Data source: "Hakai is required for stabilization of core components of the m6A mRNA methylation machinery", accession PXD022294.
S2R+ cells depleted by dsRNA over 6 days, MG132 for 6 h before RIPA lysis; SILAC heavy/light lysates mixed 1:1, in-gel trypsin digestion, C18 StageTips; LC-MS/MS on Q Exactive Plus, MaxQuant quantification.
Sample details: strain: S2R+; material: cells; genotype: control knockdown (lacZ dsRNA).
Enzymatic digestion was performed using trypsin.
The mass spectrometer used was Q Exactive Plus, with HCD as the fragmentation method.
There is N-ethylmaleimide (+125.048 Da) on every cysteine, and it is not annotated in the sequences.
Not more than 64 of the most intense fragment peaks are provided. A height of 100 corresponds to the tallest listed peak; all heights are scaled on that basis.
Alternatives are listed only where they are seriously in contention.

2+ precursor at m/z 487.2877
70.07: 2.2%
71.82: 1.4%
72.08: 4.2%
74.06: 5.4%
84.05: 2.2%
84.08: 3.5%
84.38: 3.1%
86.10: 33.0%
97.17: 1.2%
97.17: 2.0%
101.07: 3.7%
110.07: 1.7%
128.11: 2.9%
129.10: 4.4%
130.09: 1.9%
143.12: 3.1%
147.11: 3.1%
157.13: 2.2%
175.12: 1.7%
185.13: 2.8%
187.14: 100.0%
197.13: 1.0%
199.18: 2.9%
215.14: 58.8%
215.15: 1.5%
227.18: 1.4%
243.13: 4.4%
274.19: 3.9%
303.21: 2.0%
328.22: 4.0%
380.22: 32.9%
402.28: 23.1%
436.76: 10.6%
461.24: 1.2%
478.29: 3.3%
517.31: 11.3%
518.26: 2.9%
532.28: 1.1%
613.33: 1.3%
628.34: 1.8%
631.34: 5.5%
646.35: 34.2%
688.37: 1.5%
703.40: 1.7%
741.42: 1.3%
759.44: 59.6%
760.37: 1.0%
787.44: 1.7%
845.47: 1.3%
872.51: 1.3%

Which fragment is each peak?
147.11 [y1] | 303.21 [y2] | 402.28 [y3] | 517.31 [y4] | 646.35 [y5] | 759.44 [y6] | 380.22 [y6²⁺] | 872.51 [y7] | 436.76 [y7²⁺] | 215.14 [b2] | 328.22 [b3] | 129.10 [y1-H2O] | 130.09 [y1-NH3] | 628.34 [y5-H2O] | 741.42 [y6-H2O] | 197.13 [b2-H2O] | 74.06 [a1] | 187.14 [a2] | 478.29 [prec-H2O²⁺] | 199.18 [int. LI-CO] | 227.18 [int. LI] | 243.13 [int. IE] | 72.08 [immonium V] | 84.05 [immonium E-H2O] | 84.08 [immonium K-NH3] | 86.10 [immonium L/I]

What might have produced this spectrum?
TLIEDVRK
Estimated confidence: high

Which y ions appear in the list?
y1, y2, y3, y4, y5, y6 and y7.